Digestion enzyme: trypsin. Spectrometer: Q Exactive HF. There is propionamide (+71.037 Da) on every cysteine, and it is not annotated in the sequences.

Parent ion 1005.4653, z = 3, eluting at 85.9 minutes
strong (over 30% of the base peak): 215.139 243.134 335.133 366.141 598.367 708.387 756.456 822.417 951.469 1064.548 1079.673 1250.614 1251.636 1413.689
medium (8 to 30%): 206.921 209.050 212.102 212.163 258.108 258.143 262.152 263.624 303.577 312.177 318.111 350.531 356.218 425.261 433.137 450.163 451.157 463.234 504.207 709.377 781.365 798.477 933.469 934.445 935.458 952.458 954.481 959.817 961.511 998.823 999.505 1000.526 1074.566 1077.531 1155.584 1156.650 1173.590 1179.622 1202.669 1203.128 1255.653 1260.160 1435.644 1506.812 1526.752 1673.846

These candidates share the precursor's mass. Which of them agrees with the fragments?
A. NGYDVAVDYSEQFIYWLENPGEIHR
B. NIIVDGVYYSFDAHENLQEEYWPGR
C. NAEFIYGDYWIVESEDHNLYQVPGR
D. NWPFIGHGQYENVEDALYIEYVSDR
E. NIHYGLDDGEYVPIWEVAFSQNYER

A fits best. Count of matched b and y ions: 12 for A, 1 for B, 0 for C, 0 for D and 0 for E.

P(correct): 99%
Peak annotations: {"312.177": "y2", "425.261": "y3", "708.387": "y6", "822.417": "y7", "951.469": "y8", "1064.548": "y9", "1250.614": "y10", "1413.689": "y11", "1526.752": "y12", "1673.846": "y13", "335.133": "b3", "450.163": "b4", "933.469": "y8-H2O", "934.445": "y8-NH3", "318.111": "b3-NH3", "433.137": "b4-NH3", "463.234": "IYW internal"}